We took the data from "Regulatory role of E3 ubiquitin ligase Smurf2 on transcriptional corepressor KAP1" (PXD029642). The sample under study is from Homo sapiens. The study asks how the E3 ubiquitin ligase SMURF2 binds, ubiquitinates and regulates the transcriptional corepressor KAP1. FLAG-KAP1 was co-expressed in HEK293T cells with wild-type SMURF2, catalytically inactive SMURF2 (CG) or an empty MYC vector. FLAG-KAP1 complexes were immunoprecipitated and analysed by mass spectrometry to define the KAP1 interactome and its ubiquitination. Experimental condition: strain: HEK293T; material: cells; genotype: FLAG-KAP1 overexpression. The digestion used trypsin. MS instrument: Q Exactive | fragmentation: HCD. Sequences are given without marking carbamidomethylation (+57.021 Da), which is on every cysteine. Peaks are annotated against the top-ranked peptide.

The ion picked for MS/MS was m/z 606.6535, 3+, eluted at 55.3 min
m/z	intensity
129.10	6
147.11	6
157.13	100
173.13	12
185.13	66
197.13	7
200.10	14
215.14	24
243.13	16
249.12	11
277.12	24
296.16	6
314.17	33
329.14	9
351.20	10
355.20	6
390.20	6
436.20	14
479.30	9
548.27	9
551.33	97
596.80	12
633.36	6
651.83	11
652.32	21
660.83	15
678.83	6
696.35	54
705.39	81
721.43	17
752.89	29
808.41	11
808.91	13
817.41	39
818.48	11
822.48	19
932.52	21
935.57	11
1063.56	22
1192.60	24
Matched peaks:
- y1-H2O, 129.10
- y1, 147.11
- a2, 157.13
- b2, 185.13
- internal AQ, 200.10
- internal LE-CO, 215.14
- internal LE, 243.13
- b3-H2O, 296.16
- b3, 314.17
- internal AQE, 329.14
- y3, 351.20
- internal PEK, 355.20
- y4, 479.30
- y10(2+), 596.80
- y11-H2O(2+), 651.83
- y11-NH3(2+), 652.32
- y11(2+), 660.83
- y12(2+), 696.35
- y6, 705.39
- y13(2+), 752.89
- y14-H2O(2+), 808.41
- y14-H2O(2+) 13C, 808.91
- y14(2+), 817.41
- y7, 818.48
- y8, 932.52
- y9, 1063.56
- y10, 1192.60
Peptide call: ALEIAQEMNIPEKGFK, probability 99%
Modifications: none | Formula: C81H132N20O25S | Cleavages seen: 12 of 15 | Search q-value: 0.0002 | Species: Homo sapiens | Precursor neutral mass: 1816.939 Da